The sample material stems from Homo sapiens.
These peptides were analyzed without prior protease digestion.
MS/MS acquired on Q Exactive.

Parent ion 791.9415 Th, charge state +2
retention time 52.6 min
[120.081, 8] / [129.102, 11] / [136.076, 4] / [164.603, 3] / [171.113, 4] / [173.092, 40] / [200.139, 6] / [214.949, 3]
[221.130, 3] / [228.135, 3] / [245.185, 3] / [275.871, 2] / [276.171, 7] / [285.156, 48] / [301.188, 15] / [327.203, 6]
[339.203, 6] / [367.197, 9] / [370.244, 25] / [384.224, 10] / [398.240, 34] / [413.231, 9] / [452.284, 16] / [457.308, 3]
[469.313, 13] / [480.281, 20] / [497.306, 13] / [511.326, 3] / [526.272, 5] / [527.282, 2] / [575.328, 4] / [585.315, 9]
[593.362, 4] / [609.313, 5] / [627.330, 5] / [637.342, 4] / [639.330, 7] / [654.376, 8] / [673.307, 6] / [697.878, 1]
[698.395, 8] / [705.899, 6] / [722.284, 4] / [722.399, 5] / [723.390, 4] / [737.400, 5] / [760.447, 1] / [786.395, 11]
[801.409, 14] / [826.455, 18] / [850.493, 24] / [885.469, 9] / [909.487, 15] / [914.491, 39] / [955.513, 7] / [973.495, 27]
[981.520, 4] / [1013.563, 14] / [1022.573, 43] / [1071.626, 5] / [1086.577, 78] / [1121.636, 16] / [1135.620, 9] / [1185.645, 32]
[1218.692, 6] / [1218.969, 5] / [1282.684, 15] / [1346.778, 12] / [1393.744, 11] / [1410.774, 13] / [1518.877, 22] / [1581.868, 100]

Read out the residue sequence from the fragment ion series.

Precursor m/z 791.9415 at 2+ works out to 1581.868 Da neutral mass.

Reading the y ions from the C-terminus, with water plus a proton (19.018) as the start:
y2 173.092: +154.074 = perhaps G + P (order unknown)
y3 301.188: +128.096 = K
y5 585.315: +284.127 = perhaps F + H (order unknown)
y6 698.395: +113.080 = L/I
y(n) 826.455: +128.060 = perhaps Q, or A + G (order unknown)
y(n) 973.495: +147.040 = M(+15.99)
y(n) 1086.577: +113.082 = L/I
y(n) 1185.645: +99.068 = V
Taking the last y ion from MH+ leaves 397.23 = an unread stretch

Start at 1.007 (a proton) and follow the b series from the N-terminus:
b2 171.113: +170.106 = perhaps A + V, or G + L/I (order unknown)
b3 285.156: +114.043 = N
b4 398.240: +113.084 = L/I
b5 497.306: +99.066 = V
b(n) 885.469: +388.163 = an unread stretch
b(n) 1135.620: +250.151 = perhaps H + L/I (order unknown)
b(n) 1282.684: +147.064 = F
b(n) 1410.774: +128.090 = K
From the final b ion to the full peptide (MH+, water subtracted): 154.09 = perhaps G + P (order unknown)

Given the precursor mass, the b ion at 1135.620 and the y ion at 585.315 break bonds that are 137.05 apart: H

Reading, N- to C-terminus: <170.106>NLVLM(+15.99)<128.060>LHFK<154.074> (unresolved stretches are given as masses). Mass does not tell L from I, so L stands for either.

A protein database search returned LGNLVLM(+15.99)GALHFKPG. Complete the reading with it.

The gap of 170.106 is LG, calculated 170.106.
The gap of 128.060 is GA, calculated 128.059.
The gap of 154.074 is PG, calculated 154.074.
Calculated mass 1581.870 Da; observed 1581.868 Da.

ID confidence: firm
Peaks accounted for:
173.092 y(2)
301.188 y(3)
585.315 y(5)
698.395 y(6)
826.455 y(8)
973.495 y(9)
1086.577 y(10)
1185.645 y(11)
171.113 b(2)
285.156 b(3)
398.240 b(4)
497.306 b(5)
885.469 b(9)
1135.620 b(11)
1282.684 b(12)
1410.774 b(13)
705.899 b(13) 2+
909.487 y(9)-CH4SO
1022.573 y(10)-CH4SO
480.281 b(5)-NH3
593.362 b(6)-NH3
1071.626 b(11)-CH4SO
1218.692 b(12)-CH4SO
1393.744 b(13)-NH3
370.244 a(4)
469.313 a(5)
200.139 int NL-CO
228.135 int NL
276.171 int FK
327.203 int NLV
384.224 int GNLV
413.231 int HFK
120.081 F immonium